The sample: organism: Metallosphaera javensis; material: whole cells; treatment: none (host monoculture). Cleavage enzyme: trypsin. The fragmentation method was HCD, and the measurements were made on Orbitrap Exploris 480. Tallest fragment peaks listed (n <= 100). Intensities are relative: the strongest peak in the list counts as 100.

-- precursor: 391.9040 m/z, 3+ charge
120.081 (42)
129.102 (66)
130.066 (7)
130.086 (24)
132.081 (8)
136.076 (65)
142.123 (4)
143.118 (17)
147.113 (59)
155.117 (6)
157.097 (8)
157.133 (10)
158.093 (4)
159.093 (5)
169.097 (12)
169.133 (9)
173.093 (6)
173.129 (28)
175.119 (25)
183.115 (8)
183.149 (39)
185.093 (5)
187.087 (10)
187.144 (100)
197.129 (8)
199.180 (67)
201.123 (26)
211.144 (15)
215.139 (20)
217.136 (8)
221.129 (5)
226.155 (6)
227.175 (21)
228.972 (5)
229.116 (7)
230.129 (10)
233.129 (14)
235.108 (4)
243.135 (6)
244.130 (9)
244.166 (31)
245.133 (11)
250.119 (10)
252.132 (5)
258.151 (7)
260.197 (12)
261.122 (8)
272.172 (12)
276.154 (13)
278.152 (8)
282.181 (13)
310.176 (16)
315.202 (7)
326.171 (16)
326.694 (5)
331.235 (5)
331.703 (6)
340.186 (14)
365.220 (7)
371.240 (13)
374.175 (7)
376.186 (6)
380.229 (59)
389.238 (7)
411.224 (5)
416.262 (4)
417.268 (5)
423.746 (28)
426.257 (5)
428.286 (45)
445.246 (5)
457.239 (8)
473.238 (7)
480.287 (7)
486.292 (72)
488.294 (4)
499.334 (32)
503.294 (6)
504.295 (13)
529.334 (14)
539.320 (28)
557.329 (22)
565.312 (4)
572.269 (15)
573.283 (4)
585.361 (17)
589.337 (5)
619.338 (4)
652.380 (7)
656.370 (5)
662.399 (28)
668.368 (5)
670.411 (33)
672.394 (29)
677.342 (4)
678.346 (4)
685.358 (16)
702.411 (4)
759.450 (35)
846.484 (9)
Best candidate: TLLSPYKVPR
Estimated confidence: 0.99
Modified residues: none | Elemental formula: C55H92N14O14 | Calculated mass: 1172.6917 Da | Intensity explained: 28% | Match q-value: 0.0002 | Residues whose order the peaks leave open: T1-L2
Fragment matches: imm(Y) at 136.076, y1-NH3 at 158.093, y1 at 175.119, a2 at 187.144, b2-H2O at 197.129, b2 at 215.139, y2 at 272.172, y5++ at 331.703, y3 at 371.240, y6++ at 380.229, y7++ at 423.746, y8++ at 480.287, y4 at 499.334, y5 at 662.399, y6 at 759.450, y7 at 846.484